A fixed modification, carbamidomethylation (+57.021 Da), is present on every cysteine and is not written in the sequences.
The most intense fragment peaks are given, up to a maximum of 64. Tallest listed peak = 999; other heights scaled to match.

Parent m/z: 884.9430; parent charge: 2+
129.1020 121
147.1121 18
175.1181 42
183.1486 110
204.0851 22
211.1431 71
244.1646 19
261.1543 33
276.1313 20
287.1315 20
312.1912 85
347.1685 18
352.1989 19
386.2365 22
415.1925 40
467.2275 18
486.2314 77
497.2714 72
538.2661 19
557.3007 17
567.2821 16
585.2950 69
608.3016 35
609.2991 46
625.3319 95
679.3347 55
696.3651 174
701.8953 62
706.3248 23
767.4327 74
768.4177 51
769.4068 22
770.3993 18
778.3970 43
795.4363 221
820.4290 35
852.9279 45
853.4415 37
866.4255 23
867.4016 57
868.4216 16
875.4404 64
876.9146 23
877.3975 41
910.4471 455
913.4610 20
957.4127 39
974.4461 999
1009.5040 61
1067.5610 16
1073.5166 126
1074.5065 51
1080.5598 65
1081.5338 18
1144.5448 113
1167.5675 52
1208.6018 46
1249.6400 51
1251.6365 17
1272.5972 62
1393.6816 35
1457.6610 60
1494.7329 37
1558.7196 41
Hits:
#1 PITGQQAVPGAANM[+15.9949]QNR [0.98]
PTMs: oxidation on M14 | Chemical formula: C72H121N25O25S | Precursor mass error: +1.6 ppm | Matched intensity: 67% | Backbone bonds with an ion: 8 of 16 | Source protein: Polyadenylate-binding protein (100113726, A0A7M7J6Q0) | Position in protein: 479-495 | Measured neutral mass: 1767.871 Da | Order not fixed by the main ion series: P1-I2, G4-Q5, G10-N16
Ion assignments:
y1 175.1181
a2 183.1486
b2 211.1431
b3 312.1912
internal TGQQ 415.1925
b5 497.2714
b6-17 608.3016
b6 625.3319
b7-17 679.3347
b7 696.3651
b8-17 778.3970
b8 795.4363
y8 877.3975
y9-64 910.4471
y9-17 957.4127
y9 974.4461
y10 1073.5166
y11-64 1080.5598
y11 1144.5448
y12 1272.5972
y14-64 1393.6816
y15-64 1494.7329
y15 1558.7196

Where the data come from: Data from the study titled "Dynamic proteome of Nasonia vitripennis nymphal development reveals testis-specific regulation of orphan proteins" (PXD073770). The sample was prepared from Nasonia vitripennis. Peptides were produced with trypsin as the protease. The peptides were measured on Q Exactive HF.